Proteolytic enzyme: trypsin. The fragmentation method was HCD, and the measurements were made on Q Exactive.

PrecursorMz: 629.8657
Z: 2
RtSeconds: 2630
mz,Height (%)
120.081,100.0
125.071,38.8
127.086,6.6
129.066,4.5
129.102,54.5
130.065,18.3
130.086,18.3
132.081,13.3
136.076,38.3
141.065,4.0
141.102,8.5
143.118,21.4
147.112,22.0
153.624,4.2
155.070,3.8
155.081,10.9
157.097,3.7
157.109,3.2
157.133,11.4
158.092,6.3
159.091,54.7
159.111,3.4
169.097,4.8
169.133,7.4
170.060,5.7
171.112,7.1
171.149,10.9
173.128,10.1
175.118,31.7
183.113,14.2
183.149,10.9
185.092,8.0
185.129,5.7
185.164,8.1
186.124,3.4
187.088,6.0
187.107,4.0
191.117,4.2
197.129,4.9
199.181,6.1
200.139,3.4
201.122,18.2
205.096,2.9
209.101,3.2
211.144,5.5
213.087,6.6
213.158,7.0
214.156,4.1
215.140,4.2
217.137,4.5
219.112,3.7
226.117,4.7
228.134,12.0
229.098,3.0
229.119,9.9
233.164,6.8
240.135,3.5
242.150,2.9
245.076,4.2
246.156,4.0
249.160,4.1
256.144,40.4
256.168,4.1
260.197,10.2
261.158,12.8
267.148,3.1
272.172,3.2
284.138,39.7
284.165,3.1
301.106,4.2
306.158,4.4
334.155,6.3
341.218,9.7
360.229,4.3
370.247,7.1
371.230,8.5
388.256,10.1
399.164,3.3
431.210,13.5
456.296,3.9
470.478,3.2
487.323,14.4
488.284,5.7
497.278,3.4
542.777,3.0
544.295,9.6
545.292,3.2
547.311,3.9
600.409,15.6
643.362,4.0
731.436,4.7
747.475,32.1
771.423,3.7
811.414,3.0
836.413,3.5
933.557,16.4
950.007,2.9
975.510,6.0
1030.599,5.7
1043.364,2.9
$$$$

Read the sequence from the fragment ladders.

The precursor m/z of 629.8657 at charge 2+ translates to a neutral mass of 1257.717 Da.

y ions, from the C-terminus, starting at water plus a proton (19.018):
y1 147.112: +128.094 = K
y2 260.197: +113.085 = L/I
y3 388.256: +128.059 = Q
y4 487.323: +99.067 = V
y5 600.409: +113.086 = L/I
y6 747.475: +147.066 = F
y7 933.557: +186.082 = W
y8 1030.599: +97.042 = P
Last y ion to MH+: 228.13 = possibly D + L/I, or E + V

Together the steps give (228.13 Da)PWFLVQLK, with each open stretch written as its mass. Read L as L or I.

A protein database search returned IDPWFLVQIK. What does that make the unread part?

228.13: ID, 228.111 by calculation
Total: 1257.712 Da calculated, 1257.717 Da from the precursor.

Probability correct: 99%
Fragment assignments: F immonium = 120.081, W immonium = 159.091, y1-H2O = 129.102, y6 = 747.475, y1 = 147.112, y1-NH3 = 130.086, a2 = 201.122, y7 = 933.557, y5 = 600.409, y4 = 487.323, int PWF = 431.210, y2 = 260.197, y3 = 388.256, b2 = 229.119, int LVQ = 341.218, int PWFL = 544.295, y3-NH3 = 371.230, y3-H2O = 370.247, y8 = 1030.599, int FLVQ = 488.284, int FLV = 360.229, int PWFLV = 643.362, int PWFLVQ = 771.423, int DPW = 399.164